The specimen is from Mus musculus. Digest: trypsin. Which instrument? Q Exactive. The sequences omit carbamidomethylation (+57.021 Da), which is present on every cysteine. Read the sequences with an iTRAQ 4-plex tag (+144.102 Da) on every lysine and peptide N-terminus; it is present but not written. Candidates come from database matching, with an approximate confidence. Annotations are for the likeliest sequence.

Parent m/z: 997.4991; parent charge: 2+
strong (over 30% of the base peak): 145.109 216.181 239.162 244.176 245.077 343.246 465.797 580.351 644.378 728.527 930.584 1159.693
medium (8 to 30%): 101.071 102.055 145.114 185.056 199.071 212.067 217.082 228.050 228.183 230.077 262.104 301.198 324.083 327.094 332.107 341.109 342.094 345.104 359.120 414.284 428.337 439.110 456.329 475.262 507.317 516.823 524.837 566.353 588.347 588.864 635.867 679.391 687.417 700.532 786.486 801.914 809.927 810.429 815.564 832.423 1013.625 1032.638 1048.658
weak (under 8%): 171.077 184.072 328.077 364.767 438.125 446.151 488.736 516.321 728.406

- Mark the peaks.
  262.104 = y2, 244.176 = b1, 343.246 = b2, 456.329 = b3, 728.527 = b4, 815.564 = b5, 930.584 = b6, 516.321 = b7++, 1159.693 = b8, 580.351 = b8++, 644.378 = b9++, 809.927 = b12++, 245.077 = y2-NH3, 359.120 = y3-NH3, 1013.625 = b7-H2O, 507.317 = b7-H2O++, 635.867 = b9-NH3++, 679.391 = b10-NH3++, 216.181 = a1, 428.337 = a3, 700.532 = a4, 199.071 = internal-DT-H2O, 217.082 = internal-DT, 230.077 = internal-DN, 332.107 = internal-SED, 446.151 = internal-SEDN, 475.262 = internal-KSD, 588.347 = internal-LKSD, 101.071 = Q immonium, 102.055 = E immonium, 145.109 = intact tag, 810.429 = b12++ isotope

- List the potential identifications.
  - VVLKSDTQQSEDNNE [99%]

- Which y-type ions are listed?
  y2.

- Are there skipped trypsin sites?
  It contains 1, located after K4.